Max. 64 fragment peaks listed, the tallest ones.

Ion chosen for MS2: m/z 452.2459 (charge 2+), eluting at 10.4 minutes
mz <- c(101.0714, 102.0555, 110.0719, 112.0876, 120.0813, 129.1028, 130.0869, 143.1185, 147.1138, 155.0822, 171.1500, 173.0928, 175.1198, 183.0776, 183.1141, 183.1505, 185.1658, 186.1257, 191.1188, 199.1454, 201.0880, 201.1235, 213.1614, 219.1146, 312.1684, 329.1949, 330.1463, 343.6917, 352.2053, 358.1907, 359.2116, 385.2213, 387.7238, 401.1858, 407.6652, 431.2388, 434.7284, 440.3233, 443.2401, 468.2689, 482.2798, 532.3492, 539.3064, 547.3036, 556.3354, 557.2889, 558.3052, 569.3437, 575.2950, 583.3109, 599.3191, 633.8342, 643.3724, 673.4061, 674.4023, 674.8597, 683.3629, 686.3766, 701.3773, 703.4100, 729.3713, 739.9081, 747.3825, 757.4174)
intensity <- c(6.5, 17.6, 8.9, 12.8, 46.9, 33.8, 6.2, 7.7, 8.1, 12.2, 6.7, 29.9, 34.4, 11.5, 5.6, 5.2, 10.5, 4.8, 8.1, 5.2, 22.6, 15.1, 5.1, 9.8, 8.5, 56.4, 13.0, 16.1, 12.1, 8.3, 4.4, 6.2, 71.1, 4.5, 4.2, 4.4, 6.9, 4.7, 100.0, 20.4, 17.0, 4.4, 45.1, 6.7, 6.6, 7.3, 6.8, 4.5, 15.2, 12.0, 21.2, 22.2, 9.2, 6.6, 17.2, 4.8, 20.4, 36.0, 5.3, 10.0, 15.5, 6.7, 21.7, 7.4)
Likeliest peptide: EAFARPGR
Reliability: almost certain, 98%
Other candidates: none close
Explained intensity: 66%; Backbone bonds with an ion: 5 of 7; Organism: Acididesulfobacillus acetoxydans; Specificity: one end was not made by the enzyme
Annotated peaks:
175.1198,y1 +R
329.1949,y3 +PG
556.3354,y5 +AR
703.4100,y6 +F
352.2053,y6++
387.7238,y7++ +A
201.0880,b2 +EA
575.2950,b5 +FAR
729.3713,b7 +PG
312.1684,y3-NH3
468.2689,y4-NH3
539.3064,y5-NH3
686.3766,y6-NH3
343.6917,y6-NH3++
757.4174,y7-NH3
183.0776,b2-H2O
330.1463,b3-H2O
401.1858,b4-H2O
557.2889,b5-H2O
102.0555,a1
173.0928,a2
547.3036,a5
701.3773,a7
443.2401,precursor-H2O++
155.0822,int. PG
191.1188,int. AF-CO
219.1146,int. AF
112.0876,imm R-NH3
120.0813,imm F

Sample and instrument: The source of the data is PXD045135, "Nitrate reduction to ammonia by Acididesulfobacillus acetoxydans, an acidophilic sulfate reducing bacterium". Origin (species): Acididesulfobacillus acetoxydans. The sample: strain: DSM 29876; material: cells; medium: anoxic basal medium with glycerol and yeast extract; time: mid-exponential phase; treatment: nitrate as electron acceptor (20 mM nitrate). The peptides result from digestion with trypsin. Fragmentation was carried out by HCD, with Orbitrap Exploris 480 as the instrument.